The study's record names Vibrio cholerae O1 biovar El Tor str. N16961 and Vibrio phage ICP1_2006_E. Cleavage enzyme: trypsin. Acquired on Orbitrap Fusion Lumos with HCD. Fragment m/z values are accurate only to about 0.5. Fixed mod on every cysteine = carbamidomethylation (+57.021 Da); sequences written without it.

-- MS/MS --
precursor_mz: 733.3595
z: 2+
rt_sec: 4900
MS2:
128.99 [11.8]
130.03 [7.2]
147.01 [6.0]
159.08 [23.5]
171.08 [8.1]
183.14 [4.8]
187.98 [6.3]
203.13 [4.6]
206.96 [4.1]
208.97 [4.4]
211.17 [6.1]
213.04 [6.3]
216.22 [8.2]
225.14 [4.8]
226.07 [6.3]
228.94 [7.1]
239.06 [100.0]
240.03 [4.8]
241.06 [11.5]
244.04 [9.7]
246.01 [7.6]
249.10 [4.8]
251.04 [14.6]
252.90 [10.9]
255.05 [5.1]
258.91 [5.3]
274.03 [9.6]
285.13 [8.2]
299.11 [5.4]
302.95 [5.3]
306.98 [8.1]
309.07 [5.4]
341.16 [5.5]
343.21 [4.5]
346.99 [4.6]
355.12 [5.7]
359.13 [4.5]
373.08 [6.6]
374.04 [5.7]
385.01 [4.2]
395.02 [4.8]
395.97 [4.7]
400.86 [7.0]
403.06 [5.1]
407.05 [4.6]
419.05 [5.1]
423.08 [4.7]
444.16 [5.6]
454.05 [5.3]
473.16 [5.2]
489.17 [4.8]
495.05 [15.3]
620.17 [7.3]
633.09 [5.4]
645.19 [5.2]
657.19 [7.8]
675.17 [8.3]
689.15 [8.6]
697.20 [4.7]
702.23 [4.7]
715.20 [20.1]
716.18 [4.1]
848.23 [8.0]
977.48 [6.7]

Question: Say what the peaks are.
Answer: 147.01 y1+ | 246.01 y2+ | 620.17 y5+ | 848.23 y7+ | 216.22 b2+ | 302.95 b3+ | 128.99 y1-H2O+ | 285.13 b3-H2O+ | 715.20 b6-H2O+ | 187.98 a2+ | 159.08 W immonium

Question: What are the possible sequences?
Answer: QSSWEDLMDKVK 0.99

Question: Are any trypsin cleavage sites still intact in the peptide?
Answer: 1, namely after K10.